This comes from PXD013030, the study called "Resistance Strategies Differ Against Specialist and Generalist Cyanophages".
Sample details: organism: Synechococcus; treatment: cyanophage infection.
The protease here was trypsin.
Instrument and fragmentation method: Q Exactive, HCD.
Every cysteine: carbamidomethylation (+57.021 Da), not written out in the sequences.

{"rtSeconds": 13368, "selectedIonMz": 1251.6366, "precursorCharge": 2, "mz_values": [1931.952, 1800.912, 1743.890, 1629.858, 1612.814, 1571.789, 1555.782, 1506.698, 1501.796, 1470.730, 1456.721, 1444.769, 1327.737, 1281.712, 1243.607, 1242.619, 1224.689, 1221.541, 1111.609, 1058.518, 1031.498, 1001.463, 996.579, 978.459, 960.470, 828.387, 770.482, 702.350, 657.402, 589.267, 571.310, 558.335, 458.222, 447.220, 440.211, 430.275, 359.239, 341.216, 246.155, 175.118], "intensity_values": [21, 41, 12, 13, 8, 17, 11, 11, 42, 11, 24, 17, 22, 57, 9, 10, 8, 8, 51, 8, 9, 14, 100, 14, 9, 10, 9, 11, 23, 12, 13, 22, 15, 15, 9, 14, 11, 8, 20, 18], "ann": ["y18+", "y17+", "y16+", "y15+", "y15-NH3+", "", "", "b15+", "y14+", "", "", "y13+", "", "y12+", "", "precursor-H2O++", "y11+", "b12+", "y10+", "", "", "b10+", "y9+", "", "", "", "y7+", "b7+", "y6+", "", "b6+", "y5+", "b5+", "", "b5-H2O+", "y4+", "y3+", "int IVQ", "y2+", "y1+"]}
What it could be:
1) LSGEALMGNQGYGIDPEIVQAIAR, 99%
Mods: none
Calculated mass: 2501.2584 Da
Precursor error: +0.1 ppm
Share of listed intensity explained: 78%
Neutral mass: 2501.259 Da